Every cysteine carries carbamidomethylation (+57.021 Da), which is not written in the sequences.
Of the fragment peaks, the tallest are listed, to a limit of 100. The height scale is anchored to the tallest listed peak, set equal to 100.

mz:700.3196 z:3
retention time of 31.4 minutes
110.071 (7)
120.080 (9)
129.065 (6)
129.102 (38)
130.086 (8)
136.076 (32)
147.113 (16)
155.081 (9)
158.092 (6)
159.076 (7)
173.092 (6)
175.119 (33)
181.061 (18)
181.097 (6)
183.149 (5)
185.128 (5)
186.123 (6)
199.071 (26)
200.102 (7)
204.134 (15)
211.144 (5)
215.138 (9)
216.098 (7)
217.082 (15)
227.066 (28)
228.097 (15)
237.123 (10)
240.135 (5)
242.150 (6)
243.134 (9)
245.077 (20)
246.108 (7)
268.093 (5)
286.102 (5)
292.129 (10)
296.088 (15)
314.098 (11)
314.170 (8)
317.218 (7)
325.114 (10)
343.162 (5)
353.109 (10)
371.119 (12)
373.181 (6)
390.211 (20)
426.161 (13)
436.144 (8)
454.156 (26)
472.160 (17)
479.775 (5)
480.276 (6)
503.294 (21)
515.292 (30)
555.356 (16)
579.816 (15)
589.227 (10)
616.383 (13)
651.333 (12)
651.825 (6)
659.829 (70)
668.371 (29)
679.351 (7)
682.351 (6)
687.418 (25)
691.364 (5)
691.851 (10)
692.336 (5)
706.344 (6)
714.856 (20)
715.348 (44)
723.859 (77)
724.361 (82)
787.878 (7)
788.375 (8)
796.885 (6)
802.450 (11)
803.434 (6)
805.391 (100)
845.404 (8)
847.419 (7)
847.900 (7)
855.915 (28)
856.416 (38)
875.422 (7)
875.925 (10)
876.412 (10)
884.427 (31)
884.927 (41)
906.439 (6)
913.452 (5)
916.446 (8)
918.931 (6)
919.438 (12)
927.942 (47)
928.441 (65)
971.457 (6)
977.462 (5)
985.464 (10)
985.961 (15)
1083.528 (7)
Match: EDSGTYQCEARDALLSQR
Confidence: 99%
Other possibilities: none close
Mods: only the fixed ones; Elemental formula: C84H135N27O34S; Share of listed intensity explained: 66%
Peak labels:
| m/z | ion |
|---|---|
| 136.076 | imm(Y) |
| 158.092 | y1-NH3 |
| 159.076 | int(GT) |
| 175.119 | y1 |
| 185.128 | int(AL) |
| 216.098 | int(SQ) |
| 217.082 | a2 |
| 227.066 | b2-H2O |
| 228.097 | int(SGT-H2O) |
| 245.077 | b2 |
| 246.108 | int(SGT) |
| 292.129 | int(YQ) |
| 314.098 | b3-H2O |
| 371.119 | b4-H2O |
| 373.181 | y3-NH3 |
| 390.211 | y3 |
| 479.775 | y8++ |
| 480.276 | y8++ M+1 |
| 503.294 | y4 |
| 515.292 | y9++ |
| 579.816 | y10++ |
| 616.383 | y5 |
| 659.829 | y11++ |
| 687.418 | y6 |
| 714.856 | y12-H2O++ |
| 715.348 | y12-NH3++ |
| 723.859 | y12++ |
| 724.361 | y12++ M+1 |
| 796.885 | y13-NH3++ |
| 802.450 | y7 |
| 805.391 | y13++ |
| 855.915 | y14++ |
| 856.416 | y14++ M+1 |
| 875.422 | y15-H2O++ |
| 875.925 | y15-H2O++ M+1 |
| 884.427 | y15++ |
| 884.927 | y15++ M+1 |
| 918.931 | y16-H2O++ |
| 919.438 | y16-NH3++ |
| 927.942 | y16++ |
| 928.441 | y16++ M+1 |
| 985.464 | y17++ |
| 985.961 | y17++ M+1 |

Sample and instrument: The sample: run type: standard. The spectra were recorded with HCD fragmentation. Sample: chemically synthesised peptides.